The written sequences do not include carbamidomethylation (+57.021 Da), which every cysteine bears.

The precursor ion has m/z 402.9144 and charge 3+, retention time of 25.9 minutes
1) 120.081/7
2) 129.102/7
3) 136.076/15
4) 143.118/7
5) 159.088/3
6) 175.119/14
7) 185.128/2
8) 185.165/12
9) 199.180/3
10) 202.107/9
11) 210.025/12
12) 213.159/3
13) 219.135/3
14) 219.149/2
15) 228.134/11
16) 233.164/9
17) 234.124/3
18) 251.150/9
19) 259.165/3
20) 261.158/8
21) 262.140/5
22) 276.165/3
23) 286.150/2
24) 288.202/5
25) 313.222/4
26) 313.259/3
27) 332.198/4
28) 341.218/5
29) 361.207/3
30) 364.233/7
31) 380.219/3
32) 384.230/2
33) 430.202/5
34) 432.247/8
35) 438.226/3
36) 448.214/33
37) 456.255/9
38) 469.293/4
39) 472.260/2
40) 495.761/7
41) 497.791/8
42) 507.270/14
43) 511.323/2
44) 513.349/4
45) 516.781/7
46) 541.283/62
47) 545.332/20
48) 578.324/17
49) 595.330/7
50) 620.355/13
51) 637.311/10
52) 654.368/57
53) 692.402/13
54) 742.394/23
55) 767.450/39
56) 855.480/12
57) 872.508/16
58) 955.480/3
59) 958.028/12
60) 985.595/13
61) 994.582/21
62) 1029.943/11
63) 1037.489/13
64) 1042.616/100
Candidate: VIGGLLLHQTR
P(correct): 0.99
Theoretical neutral mass: 1205.7244 Da | Error: -2.5 ppm | Cleavages seen: 6 of 10 | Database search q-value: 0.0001 | Precursor neutral mass: 1205.721 Da | Order not shown by the fragments: V1-I2, G3-L5, H8-Q9
Fragment ions: y(1) at 175.119 | a(2) at 185.165 | b(2) at 213.159 | internal-IGG at 228.134 | y(4)-18^2 at 262.140 | y(2) at 276.165 | y(9)^3 at 332.198 | internal-IGGL at 341.218 | internal-LLH at 364.233 | y(6)^2 at 384.230 | y(9)^2 at 497.791 | y(4) at 541.283 | y(10)-18^2 at 545.332 | y(5) at 654.368 | y(6) at 767.450 | y(9) at 994.582
Probably co-isolated: YGIIFRPSPR (3+, m/z 402.56): y(4) at 456.255 | y(7) at 872.508 | y(8) at 985.595 | y(9) at 1042.616

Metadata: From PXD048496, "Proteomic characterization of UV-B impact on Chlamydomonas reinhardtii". The sample was obtained from Chlamydomonas reinhardtii. Peptides were produced with trypsin as the protease. Instrument for these spectra: Q Exactive HF.